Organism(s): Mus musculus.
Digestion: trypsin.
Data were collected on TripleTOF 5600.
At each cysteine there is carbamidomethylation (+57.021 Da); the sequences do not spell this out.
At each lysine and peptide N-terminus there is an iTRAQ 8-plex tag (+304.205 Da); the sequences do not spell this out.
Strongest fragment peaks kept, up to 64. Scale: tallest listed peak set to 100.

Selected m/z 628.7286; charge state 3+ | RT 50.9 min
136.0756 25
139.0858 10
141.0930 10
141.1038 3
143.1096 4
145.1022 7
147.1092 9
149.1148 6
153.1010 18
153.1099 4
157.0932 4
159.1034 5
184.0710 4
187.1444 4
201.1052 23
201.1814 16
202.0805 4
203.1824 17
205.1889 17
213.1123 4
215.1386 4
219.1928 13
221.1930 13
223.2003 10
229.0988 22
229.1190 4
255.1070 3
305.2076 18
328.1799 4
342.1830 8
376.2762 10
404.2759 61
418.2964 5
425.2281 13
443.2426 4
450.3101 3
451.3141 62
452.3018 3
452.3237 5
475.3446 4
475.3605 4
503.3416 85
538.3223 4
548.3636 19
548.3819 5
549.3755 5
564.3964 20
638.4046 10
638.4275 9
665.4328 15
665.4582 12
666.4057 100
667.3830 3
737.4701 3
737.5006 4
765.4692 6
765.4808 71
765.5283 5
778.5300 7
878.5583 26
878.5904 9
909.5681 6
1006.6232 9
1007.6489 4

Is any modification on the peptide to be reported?
No modification to report.

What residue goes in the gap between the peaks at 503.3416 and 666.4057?
The gap comes to 163.0641. The residue that fits is tyrosine (Y), residue mass 163.0633.

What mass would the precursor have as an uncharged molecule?
1883.164 Da. Working: subtract the proton mass 1.00728 from the m/z, then multiply by 3.

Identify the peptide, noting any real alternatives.
  VVYVLPMLTIK (prob. 99%)

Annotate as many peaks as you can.
666.4057 [b3], 503.3416 [b2], 765.4808 [b4], 451.3141 [y1], 404.2759 [b1], 878.5583 [b5], 136.0756 [immonium Y], 201.1052 [internal PM-CO], 229.0988 [internal PM], 564.3964 [y2], 305.2076 [intact tag], 665.4328 [y3], 638.4046 [a3], 376.2762 [a1], 1006.6232 [y6], 342.1830 [internal LPM], 778.5300 [y4], 909.5681 [y5], 475.3446 [a2], 187.1444 [internal LT-CO], 215.1386 [internal LT]

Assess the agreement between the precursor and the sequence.
The error is -7.4 ppm, given a calculated m/z of 628.7333.

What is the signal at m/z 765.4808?
mz=765.4808; ion=b4; description=the first 4 residues (VVYV), charge 1+

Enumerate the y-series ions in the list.
y1, y2, y3, y4, y5 and y6.

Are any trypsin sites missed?
Zero missed sites.